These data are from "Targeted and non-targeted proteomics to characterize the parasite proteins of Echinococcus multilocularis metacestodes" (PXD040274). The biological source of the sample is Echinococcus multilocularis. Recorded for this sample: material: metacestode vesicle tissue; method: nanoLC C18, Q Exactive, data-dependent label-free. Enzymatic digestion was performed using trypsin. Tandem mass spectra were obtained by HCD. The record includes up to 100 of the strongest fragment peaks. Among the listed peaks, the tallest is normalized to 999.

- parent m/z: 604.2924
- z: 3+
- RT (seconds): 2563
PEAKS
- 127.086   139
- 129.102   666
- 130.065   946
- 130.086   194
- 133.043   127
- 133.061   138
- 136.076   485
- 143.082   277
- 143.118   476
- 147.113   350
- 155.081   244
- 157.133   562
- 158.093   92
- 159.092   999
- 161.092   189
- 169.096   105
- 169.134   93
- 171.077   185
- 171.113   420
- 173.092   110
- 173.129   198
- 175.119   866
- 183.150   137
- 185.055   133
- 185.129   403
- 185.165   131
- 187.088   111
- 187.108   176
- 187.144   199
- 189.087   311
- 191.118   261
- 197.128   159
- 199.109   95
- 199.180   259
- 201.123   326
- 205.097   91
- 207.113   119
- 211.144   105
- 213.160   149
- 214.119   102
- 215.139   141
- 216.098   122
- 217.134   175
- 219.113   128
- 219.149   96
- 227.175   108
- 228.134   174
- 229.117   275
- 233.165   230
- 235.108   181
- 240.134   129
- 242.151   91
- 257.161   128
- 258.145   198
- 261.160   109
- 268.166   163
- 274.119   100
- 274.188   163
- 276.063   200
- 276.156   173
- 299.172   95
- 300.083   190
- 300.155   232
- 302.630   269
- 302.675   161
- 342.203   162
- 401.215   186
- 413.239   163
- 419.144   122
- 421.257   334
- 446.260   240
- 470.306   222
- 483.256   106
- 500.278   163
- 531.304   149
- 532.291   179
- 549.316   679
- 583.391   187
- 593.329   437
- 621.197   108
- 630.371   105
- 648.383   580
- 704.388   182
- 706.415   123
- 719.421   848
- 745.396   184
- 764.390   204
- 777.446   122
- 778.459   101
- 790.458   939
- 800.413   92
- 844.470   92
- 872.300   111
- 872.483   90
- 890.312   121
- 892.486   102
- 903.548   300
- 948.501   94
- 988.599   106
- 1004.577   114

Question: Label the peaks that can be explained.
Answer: 175.119: y1, 274.188: y2, 421.257: y3, 549.316: y4, 648.383: y5, 719.421: y6, 790.458: y7, 903.548: y8, 189.087: b2, 419.144: b4, 621.197: b6, 158.093: y1-NH3, 257.161: y2-NH3, 531.304: y4-H2O, 532.291: y4-NH3, 171.077: b2-H2O, 890.312: b8-H2O, 161.092: a2, 242.151: int. AAV, 299.172: int. AVQ, 159.092: imm. W

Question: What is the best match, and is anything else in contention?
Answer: STDDSDWTLAAVQFVR [high]

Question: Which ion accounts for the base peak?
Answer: m/z: 159.092 | Ion: imm. W | Description: the immonium ion of tryptophan

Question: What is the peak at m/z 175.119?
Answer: You are looking at y1 at m/z 175.119, which corresponds to the last residue (R), charge 1+.

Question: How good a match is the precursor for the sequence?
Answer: Using the theoretical m/z of 604.2917, one obtains an error of +1.1 ppm.

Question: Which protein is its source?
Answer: Serine:threonine protein kinase N2 (EmuJ_000109100, A0A087VYQ8), residues 442 to 457.